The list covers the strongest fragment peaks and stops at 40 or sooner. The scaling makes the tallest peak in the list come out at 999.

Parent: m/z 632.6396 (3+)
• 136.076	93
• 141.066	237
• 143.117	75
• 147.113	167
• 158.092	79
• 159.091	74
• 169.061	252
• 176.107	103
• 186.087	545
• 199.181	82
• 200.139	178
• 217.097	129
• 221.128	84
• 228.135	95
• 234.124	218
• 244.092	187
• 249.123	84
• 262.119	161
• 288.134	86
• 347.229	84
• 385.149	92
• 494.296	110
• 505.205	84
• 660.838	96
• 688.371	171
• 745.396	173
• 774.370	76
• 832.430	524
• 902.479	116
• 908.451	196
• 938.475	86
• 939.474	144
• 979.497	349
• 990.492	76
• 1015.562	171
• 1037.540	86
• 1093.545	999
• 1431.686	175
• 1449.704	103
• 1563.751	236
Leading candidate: ANFNENINFSGH[+57.0215]FSLK
Confidence in the match: fairly confident, 90%
Alternative assignments: none
Modifications: carbamidomethylation on H12
Formula: C85H122N24O26
Calculated mass: 1894.8962 Da
Mass error: +0.4 ppm
Bonds covered: 12 of 15
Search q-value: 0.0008
Protein: PKD domain containing protein (Fjoh_1123, A5FKW5)
Position in protein: 1081-1096
Neutral mass: 1894.897 Da
Order not shown by the fragments: A1-N2, N6-I7, S14-L15
Matched peaks:
• 136.076	93 = ?
• 141.066	237 = ?
• 143.117	75 = ?
• 147.113	167 = y1
• 158.092	79 = a2
• 159.091	74 = ?
• 169.061	252 = b2-17
• 176.107	103 = ?
• 186.087	545 = b2
• 199.181	82 = ?
• 200.139	178 = NI-28 internal
• 217.097	129 = ?
• 221.128	84 = ?
• 228.135	95 = NI internal
• 234.124	218 = NF-28 internal
• 244.092	187 = NE internal
• 249.123	84 = ?
• 262.119	161 = NF internal
• 288.134	86 = ?
• 347.229	84 = y3
• 385.149	92 = ?
• 494.296	110 = y4
• 505.205	84 = NFNE internal
• 660.838	96 = y11^2+
• 688.371	171 = y5
• 745.396	173 = y6
• 774.370	76 = ?
• 832.430	524 = y7
• 902.479	116 = ?
• 908.451	196 = ?
• 938.475	86 = ?
• 939.474	144 = ?
• 979.497	349 = y8
• 990.492	76 = ?
• 1015.562	171 = ?
• 1037.540	86 = ?
• 1093.545	999 = y9
• 1431.686	175 = ?
• 1449.704	103 = y12
• 1563.751	236 = y13

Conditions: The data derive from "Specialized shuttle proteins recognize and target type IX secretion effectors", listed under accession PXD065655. The sample was prepared from Flavobacterium johnsoniae. The sample: strain: CJ1827 (streptomycin-resistant derivative of ATCC 17061); material: cell lysate; medium: Casitone Yeast Extract (CYE); extract: anti-GFP co-immunoprecipitation after DSSO cross-linking. Cleavage enzyme: trypsin. The measurements were made on Q Exactive Plus. Processing: isotope clusters collapsed and converted to charge 1; other peaks left as measured.